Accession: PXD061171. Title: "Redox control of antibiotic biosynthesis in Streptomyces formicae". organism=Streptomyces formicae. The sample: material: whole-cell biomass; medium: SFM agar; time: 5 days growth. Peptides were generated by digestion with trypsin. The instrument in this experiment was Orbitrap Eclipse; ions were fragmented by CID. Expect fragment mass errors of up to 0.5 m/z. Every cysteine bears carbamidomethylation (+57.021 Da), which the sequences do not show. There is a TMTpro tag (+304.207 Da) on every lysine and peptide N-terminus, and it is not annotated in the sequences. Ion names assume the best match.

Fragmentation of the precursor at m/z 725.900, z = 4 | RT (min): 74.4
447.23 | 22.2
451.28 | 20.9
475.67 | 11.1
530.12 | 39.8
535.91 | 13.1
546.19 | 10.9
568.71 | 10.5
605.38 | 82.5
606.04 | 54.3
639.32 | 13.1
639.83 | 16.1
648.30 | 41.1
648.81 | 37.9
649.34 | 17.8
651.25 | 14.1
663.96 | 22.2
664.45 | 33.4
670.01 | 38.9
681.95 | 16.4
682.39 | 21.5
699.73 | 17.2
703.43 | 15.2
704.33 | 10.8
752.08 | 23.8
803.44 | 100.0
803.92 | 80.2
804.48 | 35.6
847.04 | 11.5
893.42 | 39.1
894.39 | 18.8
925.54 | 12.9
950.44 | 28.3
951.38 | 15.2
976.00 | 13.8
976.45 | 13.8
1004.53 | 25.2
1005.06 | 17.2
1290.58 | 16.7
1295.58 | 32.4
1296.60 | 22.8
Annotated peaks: 546.19 -> y5 | 893.42 -> y8 | 447.23 -> y8++ | 950.44 -> y9 | 475.67 -> y9++ | 1295.58 -> y12 | 648.30 -> y12++ | 605.38 -> b6++ | 803.44 -> b10++ | 925.54 -> b12++ | 976.00 -> b13++ | 1004.53 -> b14++ | 639.32 -> y12-H2O++ | 703.43 -> b8++ or b4-NH3 | 894.39 -> y8 isotope | 951.38 -> y9 isotope | 1296.60 -> y12 isotope
Best hit: NAETGKPVSLPFTGPYSTVNGR - 90%
Molecular formula: C117[13C]14H208N30[15N]4O39
Protein match: Spore coat protein A (KY5_6301, A0A291QHW4)
Position in protein: 264-285
Species: Streptomyces formicae
Neutral mass: 2899.571 Da
Residues whose order the peaks leave open: N1-K6, P7-L10, P11-F12, P15-S17, T18-R22